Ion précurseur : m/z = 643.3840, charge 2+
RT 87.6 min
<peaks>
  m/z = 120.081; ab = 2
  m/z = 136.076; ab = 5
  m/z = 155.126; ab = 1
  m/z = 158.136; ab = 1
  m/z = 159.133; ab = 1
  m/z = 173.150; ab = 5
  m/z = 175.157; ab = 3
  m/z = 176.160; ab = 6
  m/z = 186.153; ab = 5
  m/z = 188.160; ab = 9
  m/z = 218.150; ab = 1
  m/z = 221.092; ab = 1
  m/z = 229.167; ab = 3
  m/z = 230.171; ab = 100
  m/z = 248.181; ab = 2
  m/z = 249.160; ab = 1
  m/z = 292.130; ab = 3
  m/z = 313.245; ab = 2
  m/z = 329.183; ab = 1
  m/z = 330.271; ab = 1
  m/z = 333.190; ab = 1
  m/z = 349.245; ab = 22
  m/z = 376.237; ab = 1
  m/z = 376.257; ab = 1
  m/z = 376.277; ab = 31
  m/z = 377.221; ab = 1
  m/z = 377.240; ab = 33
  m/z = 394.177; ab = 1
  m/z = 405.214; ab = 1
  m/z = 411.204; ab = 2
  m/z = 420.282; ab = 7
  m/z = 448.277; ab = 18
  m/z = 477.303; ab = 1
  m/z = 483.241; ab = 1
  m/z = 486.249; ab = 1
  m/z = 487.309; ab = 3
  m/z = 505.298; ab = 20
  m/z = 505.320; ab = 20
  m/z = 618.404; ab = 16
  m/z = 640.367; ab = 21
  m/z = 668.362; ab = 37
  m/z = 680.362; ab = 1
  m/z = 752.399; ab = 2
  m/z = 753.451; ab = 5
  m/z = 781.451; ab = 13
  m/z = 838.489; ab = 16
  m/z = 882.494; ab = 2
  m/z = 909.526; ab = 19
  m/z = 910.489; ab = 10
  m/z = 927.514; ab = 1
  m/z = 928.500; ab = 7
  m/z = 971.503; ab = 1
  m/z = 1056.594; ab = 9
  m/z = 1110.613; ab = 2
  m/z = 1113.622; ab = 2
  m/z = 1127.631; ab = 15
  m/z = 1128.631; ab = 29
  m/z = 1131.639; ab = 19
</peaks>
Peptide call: [TMT6plex]-FAGYIEK[TMT6plex]
Probability correct: 99%
Molecular formula: C56[13C]8H98N10[15N]2O15 | Calculated monoisotopic mass: 1284.7484 Da | Share of listed intensity explained: 74% | Backbone bonds with an ion: 6 of 6 | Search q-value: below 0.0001 | Species: Mus musculus
Fragment matches: {"120.081": "imm. F", "136.076": "imm. Y", "221.092": "internal GY", "230.171": "whole tag", "292.130": "internal AGY", "349.245": "a(1)", "376.277": "y(1)", "377.240": "b(1)", "405.214": "internal AGYI", "420.282": "a(2)", "448.277": "b(2)", "477.303": "a(3)", "487.309": "y(2)-H2O", "505.298": "b(3)", "505.320": "y(2)", "618.404": "y(3)", "640.367": "a(4)", "668.362": "b(4)", "753.451": "a(5)", "781.451": "b(5)", "838.489": "y(5)", "882.494": "a(6)", "909.526": "y(6)", "910.489": "b(6)"}

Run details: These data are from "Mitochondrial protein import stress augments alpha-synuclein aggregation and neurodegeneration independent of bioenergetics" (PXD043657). The sample material stems from Mus musculus. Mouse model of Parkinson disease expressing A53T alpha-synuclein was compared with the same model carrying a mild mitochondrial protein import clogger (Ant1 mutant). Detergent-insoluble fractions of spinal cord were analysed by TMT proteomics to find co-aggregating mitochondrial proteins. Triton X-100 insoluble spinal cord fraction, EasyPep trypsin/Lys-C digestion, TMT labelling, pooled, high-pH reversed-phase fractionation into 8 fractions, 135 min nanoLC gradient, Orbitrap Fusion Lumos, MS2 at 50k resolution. Sample details: material: spinal cord, Triton X-100 insoluble fraction; extract: 0.5% Triton X-100 insoluble fraction. Peptides were generated by digestion with trypsin. Spectra were acquired on Orbitrap Fusion Lumos.